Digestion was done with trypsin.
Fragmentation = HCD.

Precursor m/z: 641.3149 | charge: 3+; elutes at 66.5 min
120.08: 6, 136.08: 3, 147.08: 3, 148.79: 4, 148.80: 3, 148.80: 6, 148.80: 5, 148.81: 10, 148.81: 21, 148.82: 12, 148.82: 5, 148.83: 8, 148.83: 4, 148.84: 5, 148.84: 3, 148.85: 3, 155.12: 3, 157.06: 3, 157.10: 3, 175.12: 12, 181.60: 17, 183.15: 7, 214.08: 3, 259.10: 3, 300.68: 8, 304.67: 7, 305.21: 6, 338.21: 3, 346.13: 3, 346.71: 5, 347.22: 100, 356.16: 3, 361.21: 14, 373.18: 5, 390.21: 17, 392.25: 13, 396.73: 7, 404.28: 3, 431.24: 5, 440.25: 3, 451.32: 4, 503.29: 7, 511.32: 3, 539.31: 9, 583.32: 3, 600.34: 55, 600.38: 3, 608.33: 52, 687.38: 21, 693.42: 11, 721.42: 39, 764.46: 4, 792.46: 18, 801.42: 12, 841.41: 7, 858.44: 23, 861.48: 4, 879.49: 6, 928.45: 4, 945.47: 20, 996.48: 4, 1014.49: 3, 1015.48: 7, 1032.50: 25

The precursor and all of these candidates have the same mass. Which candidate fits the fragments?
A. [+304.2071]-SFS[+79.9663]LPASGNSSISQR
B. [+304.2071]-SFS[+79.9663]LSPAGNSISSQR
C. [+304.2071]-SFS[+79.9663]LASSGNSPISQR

Best fit: C
b and y ions matched in the spectrum: 5 for A, 4 for B and 12 for C.

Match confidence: very strong
Explained peaks:
y1	175.12
y3	390.21
y4	503.29
y5	600.34
y5 2+	300.68
y6	687.38
y7	801.42
y8	858.44
y9	945.47
y10	1032.50
b1	392.25
b2	539.31
y3-NH3	373.18
y5-NH3	583.32
y8-NH3	841.41
y9-NH3	928.45
y10-H2O	1014.49
y10-NH3	1015.48
b3-H3PO4	608.33
b4-H3PO4	721.42
b5-H3PO4	792.46
b6-H3PO4	879.49
a2	511.32
internal SGN	259.10
internal SSGN	346.13
internal GNSP	356.16
imm F	120.08
tag ion	305.21